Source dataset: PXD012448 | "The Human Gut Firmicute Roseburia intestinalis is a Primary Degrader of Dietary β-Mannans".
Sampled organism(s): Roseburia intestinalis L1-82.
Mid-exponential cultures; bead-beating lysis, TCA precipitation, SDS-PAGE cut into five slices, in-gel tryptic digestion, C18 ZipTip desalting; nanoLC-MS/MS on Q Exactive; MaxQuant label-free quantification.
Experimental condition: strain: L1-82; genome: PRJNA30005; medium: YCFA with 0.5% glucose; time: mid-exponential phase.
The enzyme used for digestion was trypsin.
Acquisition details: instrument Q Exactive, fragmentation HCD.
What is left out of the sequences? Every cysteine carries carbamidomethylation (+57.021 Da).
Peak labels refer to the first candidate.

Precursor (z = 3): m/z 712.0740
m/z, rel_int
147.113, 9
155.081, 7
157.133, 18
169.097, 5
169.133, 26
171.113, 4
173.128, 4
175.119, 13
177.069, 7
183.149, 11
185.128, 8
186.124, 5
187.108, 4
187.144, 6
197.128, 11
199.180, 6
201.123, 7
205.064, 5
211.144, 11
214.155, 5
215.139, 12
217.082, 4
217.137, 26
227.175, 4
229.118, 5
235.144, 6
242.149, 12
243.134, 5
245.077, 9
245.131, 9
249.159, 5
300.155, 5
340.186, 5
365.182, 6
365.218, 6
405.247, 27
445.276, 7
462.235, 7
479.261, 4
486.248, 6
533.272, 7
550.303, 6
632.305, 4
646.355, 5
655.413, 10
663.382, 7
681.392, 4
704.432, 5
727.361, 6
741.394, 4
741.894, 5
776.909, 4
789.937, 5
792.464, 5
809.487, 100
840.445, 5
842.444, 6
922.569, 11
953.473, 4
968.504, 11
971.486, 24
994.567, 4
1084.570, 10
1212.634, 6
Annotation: 147.113: y1, 155.081: PG internal, 157.133: AL-CO internal, 183.149: PL-CO internal, 185.128: AL internal, 186.124: GK internal, 211.144: PL internal, 214.155: IQ-CO internal, 215.139: LE-CO internal, 217.137: a2, 242.149: IQ internal, 243.134: LE internal, 245.131: b2, 340.186: PLE internal, 365.182: b7 2+, 365.218: LPGP internal, 405.247: y8 2+, 445.276: y4, 479.261: PGPLN internal, 486.248: b9 2+, 632.305: b6, 655.413: y6, 792.464: y8-NH3, 809.487: y8, 842.444: b8, 922.569: y9, 953.473: b9-H2O, 971.486: b9, 1084.570: b10, 1212.634: b11
Candidates:
#1 LMDGKSPLEIQLPGPLNALK - firm
Monoisotopic mass: 2133.1868 Da; Precursor error: +6.3 ppm; Explained intensity: 63%; Bond coverage: 11 of 19; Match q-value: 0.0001; Protein: Oleate hydratase (RIL182_03351, C7G8R7); Taxon: Roseburia intestinalis; Order not fixed by the main ion series: L1-M2, D3-S6, P13-G14, P15-L16, N17-L19